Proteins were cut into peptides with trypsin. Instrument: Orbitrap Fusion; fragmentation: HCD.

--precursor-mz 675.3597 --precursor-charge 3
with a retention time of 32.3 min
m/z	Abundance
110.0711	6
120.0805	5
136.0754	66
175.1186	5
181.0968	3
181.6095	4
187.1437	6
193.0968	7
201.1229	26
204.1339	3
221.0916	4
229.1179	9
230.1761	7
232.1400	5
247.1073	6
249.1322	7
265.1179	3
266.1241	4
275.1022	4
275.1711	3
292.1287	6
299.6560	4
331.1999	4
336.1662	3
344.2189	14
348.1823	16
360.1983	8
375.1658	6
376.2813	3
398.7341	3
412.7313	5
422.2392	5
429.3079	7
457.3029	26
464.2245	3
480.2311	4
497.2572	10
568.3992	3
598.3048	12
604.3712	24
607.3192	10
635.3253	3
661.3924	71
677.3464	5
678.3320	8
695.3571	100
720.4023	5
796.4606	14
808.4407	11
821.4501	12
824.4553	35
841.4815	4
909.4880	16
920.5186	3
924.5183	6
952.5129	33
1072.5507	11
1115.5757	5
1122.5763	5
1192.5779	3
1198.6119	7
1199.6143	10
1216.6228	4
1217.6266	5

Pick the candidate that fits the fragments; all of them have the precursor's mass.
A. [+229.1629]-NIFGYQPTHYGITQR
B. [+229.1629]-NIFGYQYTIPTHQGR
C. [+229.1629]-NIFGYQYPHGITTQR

Candidate B. Counting the matched b and y ions gives 8 for A, 17 for B and 10 for C.

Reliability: 99%
Peak annotations: Imm-H at 110.0711, Imm-F at 120.0805, Imm-Y at 136.0754, y1 at 175.1186, int(GY-CO) at 193.0968, int(GY) at 221.0916, y2 at 232.1400, int(YT-H2O) at 247.1073, y4++ at 249.1322, int(YT) at 265.1179, int(HQ) at 266.1241, int(YQ) at 292.1287, y5++ at 299.6560, int(PTH) at 336.1662, y6++ at 348.1823, y3 at 360.1983, int(PTHQ) at 464.2245, y4-NH3 at 480.2311, y4 at 497.2572, y5 at 598.3048, b4 at 661.3924, y6-H2O at 677.3464, y6-NH3 at 678.3320, y6 at 695.3571, y7 at 808.4407, b5 at 824.4553, y8 at 909.4880, a6 at 924.5183, b6 at 952.5129, y9 at 1072.5507, b7 at 1115.5757, b8-H2O at 1198.6119, b8-H2O isotope at 1199.6143, b8 at 1216.6228, b8 isotope at 1217.6266